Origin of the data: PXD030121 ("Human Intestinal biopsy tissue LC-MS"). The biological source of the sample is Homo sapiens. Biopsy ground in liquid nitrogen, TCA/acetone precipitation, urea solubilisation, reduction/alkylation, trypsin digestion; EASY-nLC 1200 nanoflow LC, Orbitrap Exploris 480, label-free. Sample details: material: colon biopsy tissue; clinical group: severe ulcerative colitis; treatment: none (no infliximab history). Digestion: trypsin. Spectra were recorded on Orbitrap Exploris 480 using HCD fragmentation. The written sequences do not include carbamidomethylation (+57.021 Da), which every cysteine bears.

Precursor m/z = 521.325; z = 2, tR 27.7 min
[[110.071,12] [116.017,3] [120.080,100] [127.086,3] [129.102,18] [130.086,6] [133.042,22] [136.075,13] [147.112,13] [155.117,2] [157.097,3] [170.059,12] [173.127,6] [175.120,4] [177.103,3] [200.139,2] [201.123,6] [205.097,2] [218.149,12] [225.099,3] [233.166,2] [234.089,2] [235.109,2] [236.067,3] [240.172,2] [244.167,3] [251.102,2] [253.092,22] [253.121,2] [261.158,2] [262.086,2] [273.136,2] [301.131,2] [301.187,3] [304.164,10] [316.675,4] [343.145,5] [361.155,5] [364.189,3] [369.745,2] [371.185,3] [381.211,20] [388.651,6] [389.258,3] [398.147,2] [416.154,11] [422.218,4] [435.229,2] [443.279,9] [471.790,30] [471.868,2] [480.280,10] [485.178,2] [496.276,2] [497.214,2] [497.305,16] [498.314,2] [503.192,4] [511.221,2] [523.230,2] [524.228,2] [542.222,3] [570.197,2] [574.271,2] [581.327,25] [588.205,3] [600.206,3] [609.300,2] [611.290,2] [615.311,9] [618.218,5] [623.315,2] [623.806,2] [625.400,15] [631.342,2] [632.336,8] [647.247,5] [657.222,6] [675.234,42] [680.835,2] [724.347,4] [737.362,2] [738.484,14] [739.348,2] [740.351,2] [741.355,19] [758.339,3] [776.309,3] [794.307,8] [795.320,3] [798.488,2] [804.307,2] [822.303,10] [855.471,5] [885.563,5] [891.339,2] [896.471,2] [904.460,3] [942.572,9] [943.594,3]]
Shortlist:
  VGFLKPVGPK: 0.99
Modified residues: none
Monoisotopic mass: 1040.6383 Da
Cleavages seen: 8 of 9
Protein's organism: Homo sapiens
Fragment ions: [(147.112, "y1"), (244.167, "y2"), (301.187, "y3"), (497.305, "y5"), (625.400, "y6"), (738.484, "y7"), (369.745, "y7++"), (443.279, "y8++"), (942.572, "y9"), (471.790, "y9++"), (157.097, "b2"), (304.164, "b3"), (798.488, "b8"), (130.086, "y1-NH3"), (480.280, "y5-NH3"), (129.102, "a2"), (120.080, "immonium F")]